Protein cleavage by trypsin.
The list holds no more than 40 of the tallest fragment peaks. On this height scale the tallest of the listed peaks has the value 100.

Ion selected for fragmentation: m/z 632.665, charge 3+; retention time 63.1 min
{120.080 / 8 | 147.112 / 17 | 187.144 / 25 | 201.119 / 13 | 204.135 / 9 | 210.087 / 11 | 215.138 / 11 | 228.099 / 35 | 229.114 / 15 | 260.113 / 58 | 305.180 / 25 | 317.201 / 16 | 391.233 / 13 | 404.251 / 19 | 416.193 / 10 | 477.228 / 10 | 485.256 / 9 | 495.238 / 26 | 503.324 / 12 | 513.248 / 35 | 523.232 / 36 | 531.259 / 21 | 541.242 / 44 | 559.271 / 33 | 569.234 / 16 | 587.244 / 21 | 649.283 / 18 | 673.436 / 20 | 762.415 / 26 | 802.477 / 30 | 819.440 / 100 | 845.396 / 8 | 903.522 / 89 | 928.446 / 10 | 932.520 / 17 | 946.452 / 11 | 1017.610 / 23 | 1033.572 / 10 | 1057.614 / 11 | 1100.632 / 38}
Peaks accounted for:
* 120.080 = imm F
* 147.112 = y_1
* 204.135 = y_2
* 229.114 = b_2
* 305.180 = y_3
* 404.251 = y_4
* 477.228 = b_4
* 503.324 = y_5
* 649.283 = b_6
* 762.415 = y_8
* 819.440 = y_9
* 845.396 = b_8-H2O
* 932.520 = y_10
* 946.452 = b_9-H2O
* 1033.572 = y_11
Shortlist:
1) IDTFGDLTTIGGAMVVTGK 99%
Chemical formula: C83H138N20O28S | Explained intensity: 32% | Bond coverage: 12 of 18 | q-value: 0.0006 | Neutral mass: 1894.973 Da | Stretches of unproven order: I1-D2, T3-F4, G5-D6, L7-T8, G12-M14